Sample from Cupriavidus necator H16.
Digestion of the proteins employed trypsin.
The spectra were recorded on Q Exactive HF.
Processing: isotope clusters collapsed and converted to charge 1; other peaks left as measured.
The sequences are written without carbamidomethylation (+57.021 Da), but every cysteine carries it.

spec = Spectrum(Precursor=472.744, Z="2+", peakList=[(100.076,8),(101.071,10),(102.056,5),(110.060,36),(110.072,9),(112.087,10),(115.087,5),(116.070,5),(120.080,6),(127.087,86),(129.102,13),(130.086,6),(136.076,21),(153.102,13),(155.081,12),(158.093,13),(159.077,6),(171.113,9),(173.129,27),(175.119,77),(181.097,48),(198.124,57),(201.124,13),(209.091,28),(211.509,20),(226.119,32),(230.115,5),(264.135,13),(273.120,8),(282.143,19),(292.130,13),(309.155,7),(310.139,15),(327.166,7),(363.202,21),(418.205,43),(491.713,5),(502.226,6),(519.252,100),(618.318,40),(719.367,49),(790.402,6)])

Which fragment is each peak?
519.25: y5 | 175.12: y1 | 198.12: a2 | 719.37: y7 | 418.21: y4 | 618.32: y6 | 226.12: b2 | 209.09: b2-NH3 | 173.13: internal TV-CO | 310.14: b3-NH3 | 201.12: internal TV | 158.09: y1-NH3 | 112.09: immonium R-NH3 | 101.07: a1 | 273.12: y2-NH3 | 327.17: b3 | 309.16: b3-H2O | 159.08: internal TG | 502.23: y5-NH3 | 230.12: internal TGA

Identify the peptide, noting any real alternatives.
QPTVTGADR
How sure: 99%

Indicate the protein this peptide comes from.
Uncharacterized protein (DDK22_09505, A0A367PKN2), residues 96 to 104.

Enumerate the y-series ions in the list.
y1, y4, y5, y6 and y7.

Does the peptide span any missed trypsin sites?
None were missed.